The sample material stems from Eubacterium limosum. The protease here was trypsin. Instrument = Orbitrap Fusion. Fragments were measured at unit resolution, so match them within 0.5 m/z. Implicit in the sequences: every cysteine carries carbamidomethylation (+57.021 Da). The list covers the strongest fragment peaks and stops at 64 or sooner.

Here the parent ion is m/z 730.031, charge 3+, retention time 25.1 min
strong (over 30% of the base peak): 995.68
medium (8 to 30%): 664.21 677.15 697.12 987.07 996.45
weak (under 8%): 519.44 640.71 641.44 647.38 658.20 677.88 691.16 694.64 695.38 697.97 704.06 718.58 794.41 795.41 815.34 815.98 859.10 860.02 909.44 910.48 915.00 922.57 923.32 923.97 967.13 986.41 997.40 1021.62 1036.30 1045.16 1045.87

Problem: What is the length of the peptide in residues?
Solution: Its length is 20 residues.

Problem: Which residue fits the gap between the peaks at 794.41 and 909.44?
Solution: The two peaks differ by 115.03; this matches aspartate (D), residue mass 115.03.

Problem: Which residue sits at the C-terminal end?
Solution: Lysine (K)

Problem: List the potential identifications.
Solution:
1. VVGSESYADKDKDFSAQLTK: 0.99

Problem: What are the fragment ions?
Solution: 995.68: y18^2 | 664.21: y18^3 | 697.12: y19^3 | 859.10: y15^2 | 1045.16: y19^2 | 967.13: y17^2 | 794.41: y7 | 923.32: y16^2 | 909.44: y8 | 795.41: y7 isotope | 910.48: y8 isotope